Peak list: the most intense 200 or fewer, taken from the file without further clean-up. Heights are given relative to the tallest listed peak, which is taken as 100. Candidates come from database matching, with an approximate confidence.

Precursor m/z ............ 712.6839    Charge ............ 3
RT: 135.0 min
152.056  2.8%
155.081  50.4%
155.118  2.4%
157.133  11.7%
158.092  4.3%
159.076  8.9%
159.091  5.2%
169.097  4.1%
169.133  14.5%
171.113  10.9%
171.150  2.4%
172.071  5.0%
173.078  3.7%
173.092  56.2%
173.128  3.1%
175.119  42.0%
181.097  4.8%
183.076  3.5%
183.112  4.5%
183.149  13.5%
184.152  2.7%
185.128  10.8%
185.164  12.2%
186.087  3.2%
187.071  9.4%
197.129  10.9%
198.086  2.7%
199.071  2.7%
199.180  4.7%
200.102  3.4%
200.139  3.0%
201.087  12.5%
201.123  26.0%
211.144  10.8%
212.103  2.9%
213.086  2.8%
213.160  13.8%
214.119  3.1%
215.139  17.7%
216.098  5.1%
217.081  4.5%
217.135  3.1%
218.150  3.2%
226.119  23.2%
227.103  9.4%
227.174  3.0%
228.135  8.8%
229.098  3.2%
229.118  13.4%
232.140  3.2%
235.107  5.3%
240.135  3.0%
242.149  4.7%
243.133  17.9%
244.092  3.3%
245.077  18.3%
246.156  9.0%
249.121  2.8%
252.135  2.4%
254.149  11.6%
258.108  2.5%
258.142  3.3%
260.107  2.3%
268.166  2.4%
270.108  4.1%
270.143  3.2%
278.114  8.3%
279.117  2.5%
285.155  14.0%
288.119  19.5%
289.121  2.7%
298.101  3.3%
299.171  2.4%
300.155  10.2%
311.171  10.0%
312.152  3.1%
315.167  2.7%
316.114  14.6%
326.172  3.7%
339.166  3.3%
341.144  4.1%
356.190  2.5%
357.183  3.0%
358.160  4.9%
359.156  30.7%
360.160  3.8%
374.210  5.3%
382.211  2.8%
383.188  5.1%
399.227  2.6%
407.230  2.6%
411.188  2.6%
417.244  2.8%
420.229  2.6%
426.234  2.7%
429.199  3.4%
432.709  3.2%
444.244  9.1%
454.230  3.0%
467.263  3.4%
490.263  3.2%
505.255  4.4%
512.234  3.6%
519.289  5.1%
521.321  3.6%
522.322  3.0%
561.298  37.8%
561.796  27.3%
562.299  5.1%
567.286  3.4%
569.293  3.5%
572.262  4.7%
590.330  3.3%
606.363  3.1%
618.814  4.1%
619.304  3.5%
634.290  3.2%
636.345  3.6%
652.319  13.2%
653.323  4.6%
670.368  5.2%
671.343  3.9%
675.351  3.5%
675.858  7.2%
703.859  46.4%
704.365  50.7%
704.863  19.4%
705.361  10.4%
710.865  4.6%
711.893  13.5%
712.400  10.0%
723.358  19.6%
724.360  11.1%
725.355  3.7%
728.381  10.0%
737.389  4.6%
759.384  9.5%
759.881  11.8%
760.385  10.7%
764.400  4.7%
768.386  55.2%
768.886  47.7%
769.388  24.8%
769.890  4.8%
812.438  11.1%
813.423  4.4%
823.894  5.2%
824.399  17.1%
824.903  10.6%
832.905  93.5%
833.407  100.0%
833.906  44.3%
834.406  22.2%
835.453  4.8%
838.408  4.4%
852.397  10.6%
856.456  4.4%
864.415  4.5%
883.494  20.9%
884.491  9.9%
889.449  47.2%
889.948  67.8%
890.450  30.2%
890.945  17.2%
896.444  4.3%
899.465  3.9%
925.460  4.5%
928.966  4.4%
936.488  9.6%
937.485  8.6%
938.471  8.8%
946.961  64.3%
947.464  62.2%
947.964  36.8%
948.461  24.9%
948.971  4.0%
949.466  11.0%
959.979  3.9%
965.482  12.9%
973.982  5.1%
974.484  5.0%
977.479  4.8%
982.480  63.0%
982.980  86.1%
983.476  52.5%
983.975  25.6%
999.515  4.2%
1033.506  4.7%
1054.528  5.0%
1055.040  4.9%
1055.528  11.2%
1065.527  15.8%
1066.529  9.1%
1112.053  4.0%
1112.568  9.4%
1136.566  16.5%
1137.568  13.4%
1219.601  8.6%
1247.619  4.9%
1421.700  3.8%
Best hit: ATADIEEGLDRLEAFMQAR
How sure: near certain
Modifications: none | Theoretical neutral mass: 2135.0317 Da | Precursor mass error: -0.9 ppm | Share of listed intensity explained: 70% | Bonds covered: 17 of 18 | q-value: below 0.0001 | From protein: Aminotransferase (SPO2589, Q5LQA4) | Measured neutral mass: 2135.030 Da | Order taken from the database: A1-T2
Identified fragments: 155.081: b2-H2O; 158.092: y1-NH3; 159.076: internal AD-CO; 171.113: internal GL; 173.092: b2; 175.119: y1; 183.076: internal EA-H2O; 187.071: internal AD; 200.102: internal QA; 201.087: internal EA; 201.123: internal DI-CO; 215.139: internal IE-CO; 226.119: b3-H2O; 229.118: internal DI; 243.133: internal IE; 246.156: y2; 260.107: internal MQ; 270.108: internal TAD-H2O; 279.117: internal FM; 288.119: internal TAD; 289.121: internal TAD M+1; 298.101: internal EEG-H2O; 300.155: internal ADI; 316.114: internal EEG; 341.144: b4-H2O; 358.160: internal DIE; 359.156: b4; 360.160: b4 M+1; 374.210: y3; 429.199: internal ADIE; 454.230: b5-H2O; 505.255: y4; 561.298: y9++; 561.796: y9++ M+1; 562.299: y9++ M+2; 618.814: y10++; 652.319: y5; 653.323: y5 M+1; 675.351: y11++; 703.859: y12++; 704.365: y12++ M+1; 704.863: y12++ M+2; 705.361: y12++ M+3; 723.358: y6; 724.360: y6 M+1; 759.384: y13-H2O++; 759.881: y13-H2O++ M+1; 760.385: y13-H2O++ M+2; 768.386: y13++; 768.886: y13++ M+1; 769.388: y13++ M+2; 769.890: y13++ M+3; 823.894: y14-H2O++; 824.399: y14-NH3++; 824.903: y14-NH3++ M+1; 832.905: y14++; 833.407: y14++ M+1; 833.906: y14++ M+2; 834.406: y14++ M+3; 852.397: y7; 889.449: y15++; 889.948: y15++ M+1; 890.450: y15++ M+2; 890.945: y15++ M+3; 946.961: y16++; 947.464: y16++ M+1; 947.964: y16++ M+2; 948.461: y16++ M+3; 965.482: y8; 982.480: y17++; 982.980: y17++ M+1; 983.476: y17++ M+2; 983.975: y17++ M+3

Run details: The study covers Alteromonas macleodii and Ruegeria pomeroyi DSS-3. The sample: strain: DSS-3; material: cells; medium: glucose + acetate. The enzyme used for digestion was trypsin. The data come from Orbitrap Fusion.